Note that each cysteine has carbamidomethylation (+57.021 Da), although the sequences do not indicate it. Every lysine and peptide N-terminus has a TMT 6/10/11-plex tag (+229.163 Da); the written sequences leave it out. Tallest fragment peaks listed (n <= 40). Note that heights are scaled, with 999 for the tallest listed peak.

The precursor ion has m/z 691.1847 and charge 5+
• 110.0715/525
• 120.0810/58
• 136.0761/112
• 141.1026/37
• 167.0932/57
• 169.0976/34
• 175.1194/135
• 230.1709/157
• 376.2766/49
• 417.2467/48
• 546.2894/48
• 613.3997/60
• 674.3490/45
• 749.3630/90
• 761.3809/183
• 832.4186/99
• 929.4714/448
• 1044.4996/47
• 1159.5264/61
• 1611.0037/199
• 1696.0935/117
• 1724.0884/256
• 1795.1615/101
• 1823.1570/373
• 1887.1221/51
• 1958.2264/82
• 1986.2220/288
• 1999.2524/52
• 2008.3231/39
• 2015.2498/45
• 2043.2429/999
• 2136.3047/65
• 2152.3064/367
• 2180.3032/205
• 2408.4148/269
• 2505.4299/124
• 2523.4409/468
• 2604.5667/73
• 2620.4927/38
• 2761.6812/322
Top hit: LNRPLTLSEKIVYGHLDDPASQEIER
Conf.: very high
Modifications: only the fixed ones | Calculated monoisotopic mass: 3450.8877 Da | Matched intensity: 87% | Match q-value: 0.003 | From protein: Aconitate hydratase, mitochondrial (ACO2, Q99798) | Protein positions: 59-84 | Taxon: Homo sapiens | Observed mass: 3450.887 Da | Stretches of unproven order: L1-R3, P4-K10, I24-E25
Peak labels:
- 175.12: y1
- 417.25: y3
- 546.29: y4
- 674.35: y5
- 761.38: y6
- 832.42: y7
- 929.47: y8
- 1044.50: y9
- 1159.53: y10
- 613.40: b3
- 1611.00: b10
- 1724.09: b11
- 1823.16: b12
- 1986.22: b13
- 2043.24: b14
- 2180.30: b15
- 2408.41: b17
- 2523.44: b18
- 2620.49: b19
- 2505.43: b18-H2O
- 1696.09: a11
- 1795.16: a12
- 1958.23: a13
- 2015.25: a14
- 2152.31: a15
- 141.10: internal PA-CO
- 169.10: internal PA
- 110.07: immonium H
- 136.08: immonium Y
- 230.17: tag ion

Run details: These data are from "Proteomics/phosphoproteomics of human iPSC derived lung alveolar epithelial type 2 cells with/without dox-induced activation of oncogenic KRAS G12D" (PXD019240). In terms of species, the sample is from Homo sapiens. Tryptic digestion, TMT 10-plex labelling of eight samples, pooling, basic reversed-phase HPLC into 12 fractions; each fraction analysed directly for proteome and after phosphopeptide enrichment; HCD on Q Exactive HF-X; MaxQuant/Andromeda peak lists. Recorded for this sample: strain: iPSC line with NKX2-1 GFP and SFTPC tdTomato reporters; material: iPSC-derived alveolar epithelial type 2 cells; genotype: doxycycline-inducible KRAS G12D in AAVS1; extract: whole proteome; tmt mix: doxycycline vs vehicle. Protease used: trypsin. The data come from Q Exactive HF-X. Fragment peaks have been charge-reduced to 1+ wherever their charge could be determined.